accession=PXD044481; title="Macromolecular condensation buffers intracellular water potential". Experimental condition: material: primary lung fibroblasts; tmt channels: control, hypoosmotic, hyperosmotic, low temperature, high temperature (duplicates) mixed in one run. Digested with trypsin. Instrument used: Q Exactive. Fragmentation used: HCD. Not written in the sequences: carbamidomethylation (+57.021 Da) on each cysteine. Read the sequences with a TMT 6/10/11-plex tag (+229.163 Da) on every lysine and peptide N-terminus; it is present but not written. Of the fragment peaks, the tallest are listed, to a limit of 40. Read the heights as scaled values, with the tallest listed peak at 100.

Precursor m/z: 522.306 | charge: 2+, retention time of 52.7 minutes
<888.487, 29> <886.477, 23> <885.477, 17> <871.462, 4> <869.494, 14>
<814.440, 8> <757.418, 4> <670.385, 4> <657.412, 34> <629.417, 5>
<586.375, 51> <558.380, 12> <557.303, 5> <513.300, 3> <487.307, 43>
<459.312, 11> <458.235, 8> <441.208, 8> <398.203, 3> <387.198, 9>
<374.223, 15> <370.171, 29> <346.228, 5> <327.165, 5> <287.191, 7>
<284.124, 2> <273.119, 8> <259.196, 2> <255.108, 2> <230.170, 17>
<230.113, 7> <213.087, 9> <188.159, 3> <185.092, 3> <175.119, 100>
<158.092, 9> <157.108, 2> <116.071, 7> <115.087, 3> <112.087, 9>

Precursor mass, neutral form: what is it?
1042.597 Da, the result of (m/z minus 1.00728) times 2.

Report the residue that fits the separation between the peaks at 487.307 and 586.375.
Gap: 99.068 | Match: valine (V) | Residue mass: 99.068

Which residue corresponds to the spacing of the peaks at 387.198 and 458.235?
Spacing 71.037 -> alanine (A), residue mass 71.037.

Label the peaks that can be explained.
{"112.087": "imm R-NH3", "157.108": "y1-H2O", "158.092": "y1-NH3", "175.119": "y1", "185.092": "PD-CO internal", "213.087": "PD internal", "230.170": "cleaved tag", "259.196": "a1", "273.119": "y2-NH3", "284.124": "APD internal", "287.191": "b1", "346.228": "a2", "370.171": "y3-NH3", "374.223": "b2", "387.198": "y3", "441.208": "y4-NH3", "458.235": "y4", "459.312": "a3", "487.307": "b3", "513.300": "parent-H2O++", "557.303": "y5", "558.380": "a4", "586.375": "b4", "629.417": "a5", "657.412": "b5", "670.385": "y6", "757.418": "y7", "869.494": "b7"}

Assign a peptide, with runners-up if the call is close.
1) GSLVAPDR (prob. 99%)

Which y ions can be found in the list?
y1, y3, y4, y5, y6 and y7.

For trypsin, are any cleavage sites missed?
None were missed.